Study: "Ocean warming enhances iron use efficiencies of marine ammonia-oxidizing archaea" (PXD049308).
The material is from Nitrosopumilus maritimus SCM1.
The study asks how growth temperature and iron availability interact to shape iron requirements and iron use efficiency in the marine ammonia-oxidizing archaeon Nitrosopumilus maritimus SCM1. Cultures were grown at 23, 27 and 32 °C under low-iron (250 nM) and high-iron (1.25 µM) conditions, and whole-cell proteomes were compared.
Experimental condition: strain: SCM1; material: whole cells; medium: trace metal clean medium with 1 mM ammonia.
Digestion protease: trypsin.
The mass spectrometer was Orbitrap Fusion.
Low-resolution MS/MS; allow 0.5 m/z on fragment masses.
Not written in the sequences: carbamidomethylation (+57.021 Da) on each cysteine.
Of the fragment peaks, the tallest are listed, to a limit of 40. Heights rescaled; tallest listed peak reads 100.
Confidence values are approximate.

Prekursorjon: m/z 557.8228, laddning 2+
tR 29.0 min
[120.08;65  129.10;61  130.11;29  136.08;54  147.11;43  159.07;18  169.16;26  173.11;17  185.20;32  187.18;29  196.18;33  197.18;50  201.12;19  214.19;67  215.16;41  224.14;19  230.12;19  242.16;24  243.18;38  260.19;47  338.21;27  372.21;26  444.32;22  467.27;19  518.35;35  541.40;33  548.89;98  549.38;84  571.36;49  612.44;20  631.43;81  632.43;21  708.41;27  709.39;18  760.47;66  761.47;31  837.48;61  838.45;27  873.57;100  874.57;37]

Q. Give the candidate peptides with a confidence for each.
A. {"QILELEEIK": 0.99}

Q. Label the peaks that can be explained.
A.
y(1): 147.11
y(2): 260.19
y(4): 518.35
y(5): 631.43
y(6): 760.47
y(7): 873.57
b(2): 242.16
y(1)-H2O: 129.10
b(2)-H2O: 224.14
b(3)-NH3: 338.21
b(4)-NH3: 467.27
b(6)-H2O: 708.41
b(7)-H2O: 837.48
a(2): 214.19
parent-H2O^2: 548.89
y(5) iso1: 632.43
y(6) iso1: 761.47
y(7) iso1: 874.57

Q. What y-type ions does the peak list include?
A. y1, y2, y4, y5, y6 and y7.